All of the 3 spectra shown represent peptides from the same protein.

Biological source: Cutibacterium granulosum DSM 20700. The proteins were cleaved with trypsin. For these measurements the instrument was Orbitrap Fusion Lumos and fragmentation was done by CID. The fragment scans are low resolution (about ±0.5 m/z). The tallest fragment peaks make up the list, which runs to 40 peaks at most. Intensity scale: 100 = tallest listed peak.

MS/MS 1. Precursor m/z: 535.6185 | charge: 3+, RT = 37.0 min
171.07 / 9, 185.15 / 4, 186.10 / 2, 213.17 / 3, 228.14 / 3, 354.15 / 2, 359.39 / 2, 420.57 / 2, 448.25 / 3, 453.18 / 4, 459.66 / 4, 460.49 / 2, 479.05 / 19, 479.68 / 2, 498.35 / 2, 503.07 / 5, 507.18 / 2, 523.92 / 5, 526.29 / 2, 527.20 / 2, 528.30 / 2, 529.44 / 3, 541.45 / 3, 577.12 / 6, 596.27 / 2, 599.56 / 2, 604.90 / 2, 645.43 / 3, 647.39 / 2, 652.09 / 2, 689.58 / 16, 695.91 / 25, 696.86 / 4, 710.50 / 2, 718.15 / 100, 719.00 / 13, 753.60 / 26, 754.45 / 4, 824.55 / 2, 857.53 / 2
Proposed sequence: VAGPQAGEALDHALAGK
Estimated probability: 99%
Could also be: nothing close
Fragment annotation: 171.07 [b2+], 228.14 [b3+], 453.18 [b5+], 479.05 [y15+++], 507.18 [b6-NH3+], 541.45 [y11++], 596.27 [y6+], 689.58 [y14++], 718.15 [y15++], 753.60 [y16++]

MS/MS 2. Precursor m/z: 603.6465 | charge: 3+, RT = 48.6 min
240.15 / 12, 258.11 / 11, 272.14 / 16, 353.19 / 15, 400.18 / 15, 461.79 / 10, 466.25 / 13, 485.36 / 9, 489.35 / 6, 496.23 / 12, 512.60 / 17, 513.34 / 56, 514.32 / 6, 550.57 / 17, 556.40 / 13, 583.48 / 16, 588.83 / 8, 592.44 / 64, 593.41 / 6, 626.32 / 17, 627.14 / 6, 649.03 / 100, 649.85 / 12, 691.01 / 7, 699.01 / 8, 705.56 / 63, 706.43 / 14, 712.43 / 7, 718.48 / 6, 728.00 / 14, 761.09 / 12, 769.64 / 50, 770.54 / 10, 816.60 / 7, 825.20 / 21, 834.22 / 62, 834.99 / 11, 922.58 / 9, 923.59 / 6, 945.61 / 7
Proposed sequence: AAEQLLC(cam)TPLEGLHEK
Estimated probability: 99%
Could also be: nothing close
Fragment annotation: 258.11 [y2-H2O+], 272.14 [b3+], 400.18 [b4+], 461.79 [y8++], 485.36 [a5+], 496.23 [b5-NH3+], 512.60 [y9++], 513.34 [b5+], 514.32 [b5+ iso1], 556.40 [y14+++], 583.48 [y5+ or y10-H2O++], 592.44 [y10++], 626.32 [b6+], 627.14 [b6+ iso1], 649.03 [y11++], 699.01 [b13++], 705.56 [y12++], 712.43 [y6+], 769.64 [y13++], 825.20 [y7+ or y14-H2O++], 834.22 [y14++], 922.58 [y8+], 923.59 [y8+ iso1]

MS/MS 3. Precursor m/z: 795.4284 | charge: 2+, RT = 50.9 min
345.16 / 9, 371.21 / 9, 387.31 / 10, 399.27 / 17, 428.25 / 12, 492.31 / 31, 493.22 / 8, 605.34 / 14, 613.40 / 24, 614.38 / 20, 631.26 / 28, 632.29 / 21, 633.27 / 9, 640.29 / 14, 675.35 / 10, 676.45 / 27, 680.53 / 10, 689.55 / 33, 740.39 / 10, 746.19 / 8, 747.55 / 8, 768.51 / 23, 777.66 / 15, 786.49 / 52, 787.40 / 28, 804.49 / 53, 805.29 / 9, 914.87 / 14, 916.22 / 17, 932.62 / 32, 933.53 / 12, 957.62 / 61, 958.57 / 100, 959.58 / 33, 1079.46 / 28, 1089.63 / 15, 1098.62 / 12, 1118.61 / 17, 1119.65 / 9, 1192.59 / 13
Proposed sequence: VLTGTWQGAAIM(ox)VAR
Estimated probability: 99%
Could also be: nothing close
Fragment annotation: 345.16 [y3+], 371.21 [b4+], 492.31 [y4+], 493.22 [y4+ iso1], 605.34 [y5+], 676.45 [y6+], 680.53 [y13-H2O++], 689.55 [y13++], 746.19 [y14++], 747.55 [y7+], 768.51 [b7-H2O+], 804.49 [y8+], 805.29 [y8+ iso1], 932.62 [y9+], 933.53 [y9+ iso1], 957.62 [a10+], 1098.62 [b11+], 1118.61 [y10+], 1119.65 [y10+ iso1]

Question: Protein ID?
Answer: Aminomethyltransferase (gcvT, U1FAV6).

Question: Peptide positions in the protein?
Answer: AAEQLLCTPLEGLHEK (2-17), VAGPQAGEALDHALAGK (61-77), VLTGTWQGAAIMVAR (184-198).

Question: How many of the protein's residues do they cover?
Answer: Of 375 residues, they cover 48 (13%).